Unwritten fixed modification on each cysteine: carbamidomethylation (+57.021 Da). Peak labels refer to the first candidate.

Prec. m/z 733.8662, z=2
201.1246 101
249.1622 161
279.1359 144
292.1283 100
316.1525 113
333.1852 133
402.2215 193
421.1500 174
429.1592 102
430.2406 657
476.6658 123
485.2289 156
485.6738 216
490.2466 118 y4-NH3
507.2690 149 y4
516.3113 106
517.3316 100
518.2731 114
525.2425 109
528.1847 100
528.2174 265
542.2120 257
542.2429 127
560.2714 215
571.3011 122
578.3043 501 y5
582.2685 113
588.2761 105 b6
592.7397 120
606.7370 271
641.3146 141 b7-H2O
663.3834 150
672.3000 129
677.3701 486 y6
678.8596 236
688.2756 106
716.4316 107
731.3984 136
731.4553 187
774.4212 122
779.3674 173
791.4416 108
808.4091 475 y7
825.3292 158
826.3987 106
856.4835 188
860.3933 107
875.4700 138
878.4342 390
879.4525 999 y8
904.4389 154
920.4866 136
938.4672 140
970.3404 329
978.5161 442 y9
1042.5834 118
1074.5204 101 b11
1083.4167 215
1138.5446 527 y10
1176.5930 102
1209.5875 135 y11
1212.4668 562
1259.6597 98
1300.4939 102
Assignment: VGTACVAMVANAFR 99%
PTMs: only the fixed ones; Elemental formula: C62H103N19O18S2; Precursor error: +0.6 ppm; Bond coverage: 9 of 13; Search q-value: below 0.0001; Measured neutral mass: 1465.718 Da

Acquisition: The sample derives from Arabidopsis thaliana. The peptides result from digestion with trypsin. These spectra were measured on maXis.